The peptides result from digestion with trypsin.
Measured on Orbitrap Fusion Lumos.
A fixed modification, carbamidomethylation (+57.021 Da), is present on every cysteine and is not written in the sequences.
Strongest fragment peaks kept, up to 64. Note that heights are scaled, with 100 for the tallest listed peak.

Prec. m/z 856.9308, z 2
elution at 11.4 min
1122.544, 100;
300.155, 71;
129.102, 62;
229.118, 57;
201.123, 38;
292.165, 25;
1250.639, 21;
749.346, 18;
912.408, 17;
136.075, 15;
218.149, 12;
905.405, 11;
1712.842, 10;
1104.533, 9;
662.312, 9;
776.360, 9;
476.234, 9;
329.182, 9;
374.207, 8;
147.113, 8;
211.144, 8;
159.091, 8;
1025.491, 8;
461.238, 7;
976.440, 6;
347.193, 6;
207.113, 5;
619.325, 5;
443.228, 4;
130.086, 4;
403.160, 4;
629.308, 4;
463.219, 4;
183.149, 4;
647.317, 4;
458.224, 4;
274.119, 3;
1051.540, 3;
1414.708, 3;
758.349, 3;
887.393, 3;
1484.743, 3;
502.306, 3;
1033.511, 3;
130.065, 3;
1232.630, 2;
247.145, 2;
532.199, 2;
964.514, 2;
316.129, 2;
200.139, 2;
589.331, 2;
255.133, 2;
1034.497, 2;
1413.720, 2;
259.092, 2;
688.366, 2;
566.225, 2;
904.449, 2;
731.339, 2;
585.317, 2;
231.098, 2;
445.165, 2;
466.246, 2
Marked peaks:
y1 +K	147.11
y2 +A	218.15
y3 +E	347.19
y4 +E	476.23
y5 +W	662.31
y6 +S	749.35
y7 +Y	912.41
y8 +L	1025.49
y9 +P	1122.54
y10 +K	1250.64
y12 +AY	1484.74
b2 +DL	229.12
b3 +A	300.16
b4 +Y	463.22
b6 +KP	688.37
b8 +LY	964.51
b9 +S	1051.54
y1-H2O	129.10
y1-NH3	130.09
y2-H2O	200.14
y3-H2O	329.18
y4-H2O	458.22
y6-H2O	731.34
y9-H2O	1104.53
y10-H2O	1232.63
a2	201.12
p	1712.84
PL-CO internal	183.15
PL internal	211.14
EE-CO internal	231.10
EE internal	259.09
SW internal	274.12
YK internal	292.17
WE internal	316.13
PLY internal	374.21
SWE internal	403.16
PLYS internal	461.24
SWEE internal	532.20
YSWE internal	566.23
PLYSW internal	647.32
PLYSWE internal	776.36
imm. Y	136.08
imm. W	159.09
Match: DLAYKPLYSWEEAK
ID confidence: 99%
Formula: C81H117N17O24; Calculated monoisotopic mass: 1711.8457 Da; Explained intensity: 89%; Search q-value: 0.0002; Neutral mass: 1711.847 Da